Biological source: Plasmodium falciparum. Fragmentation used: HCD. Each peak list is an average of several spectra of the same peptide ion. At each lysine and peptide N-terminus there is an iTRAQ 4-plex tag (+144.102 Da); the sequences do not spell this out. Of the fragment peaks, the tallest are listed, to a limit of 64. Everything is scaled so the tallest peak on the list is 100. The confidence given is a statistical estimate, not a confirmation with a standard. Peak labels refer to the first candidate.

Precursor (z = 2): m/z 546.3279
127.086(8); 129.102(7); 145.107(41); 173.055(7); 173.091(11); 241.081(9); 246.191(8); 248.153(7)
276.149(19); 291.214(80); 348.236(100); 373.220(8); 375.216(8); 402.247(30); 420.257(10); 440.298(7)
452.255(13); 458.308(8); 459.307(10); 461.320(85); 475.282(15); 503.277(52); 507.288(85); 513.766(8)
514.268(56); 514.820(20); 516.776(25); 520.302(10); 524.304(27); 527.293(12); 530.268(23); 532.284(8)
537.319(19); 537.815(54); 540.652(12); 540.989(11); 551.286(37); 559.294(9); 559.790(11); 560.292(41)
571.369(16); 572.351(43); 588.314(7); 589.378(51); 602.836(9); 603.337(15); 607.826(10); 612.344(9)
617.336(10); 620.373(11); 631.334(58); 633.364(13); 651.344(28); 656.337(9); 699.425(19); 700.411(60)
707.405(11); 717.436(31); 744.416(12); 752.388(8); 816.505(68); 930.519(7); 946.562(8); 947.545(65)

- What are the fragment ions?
  145.107 = tag ion | 248.153 = a1 | 276.149 = b1 | 291.214 = y1 | 348.236 = y2 | 375.216 = b2 | 461.320 = y3 | 475.282 = a3 | 503.277 = b3 | 537.319 = precursor-H2O++ | 537.815 = precursor-NH3++ | 571.369 = y4-H2O | 572.351 = y4-NH3 | 589.378 = y4 | 603.337 = a4 | 631.334 = b4 | 700.411 = y5-NH3 | 717.436 = y5 | 744.416 = b5 | 816.505 = y6

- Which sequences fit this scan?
    MVQQLGK [99%]

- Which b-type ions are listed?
  b1, b2, b3, b4 and b5.

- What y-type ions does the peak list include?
  y1, y2, y3, y4, y5 and y6.

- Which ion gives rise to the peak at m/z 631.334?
  Peak m/z 631.334 -> b4: the first 4 residues (MVQQ), charge 1+.